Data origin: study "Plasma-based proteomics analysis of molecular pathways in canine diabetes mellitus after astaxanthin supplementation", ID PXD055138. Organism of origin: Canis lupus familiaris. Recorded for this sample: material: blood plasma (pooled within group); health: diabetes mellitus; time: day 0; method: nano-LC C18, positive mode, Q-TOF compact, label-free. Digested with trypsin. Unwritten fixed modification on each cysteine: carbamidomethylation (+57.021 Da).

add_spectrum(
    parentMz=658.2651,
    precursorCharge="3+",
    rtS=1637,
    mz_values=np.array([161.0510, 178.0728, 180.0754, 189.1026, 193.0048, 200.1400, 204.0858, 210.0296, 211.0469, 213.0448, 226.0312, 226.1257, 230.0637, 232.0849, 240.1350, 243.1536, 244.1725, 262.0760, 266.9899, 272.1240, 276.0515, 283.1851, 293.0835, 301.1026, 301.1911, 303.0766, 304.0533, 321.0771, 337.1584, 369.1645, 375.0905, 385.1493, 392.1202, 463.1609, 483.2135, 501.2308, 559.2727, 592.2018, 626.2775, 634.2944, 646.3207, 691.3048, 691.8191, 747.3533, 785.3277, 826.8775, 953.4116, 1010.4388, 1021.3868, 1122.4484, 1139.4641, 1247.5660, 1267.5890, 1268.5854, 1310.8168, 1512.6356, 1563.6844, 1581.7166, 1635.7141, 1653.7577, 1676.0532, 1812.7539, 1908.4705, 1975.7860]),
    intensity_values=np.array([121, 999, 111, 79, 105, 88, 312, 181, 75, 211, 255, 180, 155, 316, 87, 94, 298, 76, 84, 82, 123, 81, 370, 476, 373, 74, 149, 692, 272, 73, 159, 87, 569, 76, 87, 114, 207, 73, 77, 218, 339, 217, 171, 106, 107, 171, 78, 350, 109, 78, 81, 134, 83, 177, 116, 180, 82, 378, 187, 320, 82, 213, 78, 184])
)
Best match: CCAAENKEGCFSEEGPK
Match confidence: 90%
Could also be: none found
Mods: only the fixed ones; Precursor error: -1.3 ppm; Taxon: Canis lupus; Order not shown by the fragments: C10-F11, P16-K17
Fragment ions:
321.08  b2+
392.12  b3+
1581.72  y14+
301.19  y3+
293.08  a2+
1010.44  y9+
646.32  y6+
244.17  y2+
634.29  y11++
691.30  y12++
1812.75  y16+
559.27  y5+
1635.71  y15-NH3+
826.88  y15++
501.23  ENKE internal
747.35  y13-NH3++
243.15  NK internal
1267.59  y11+
272.12  AAE internal
1563.68  y14-H2O+
283.19  y3-H2O+
1139.46  y10+
1122.45  y10-NH3+
953.41  y8+
463.16  b4+
592.20  b5+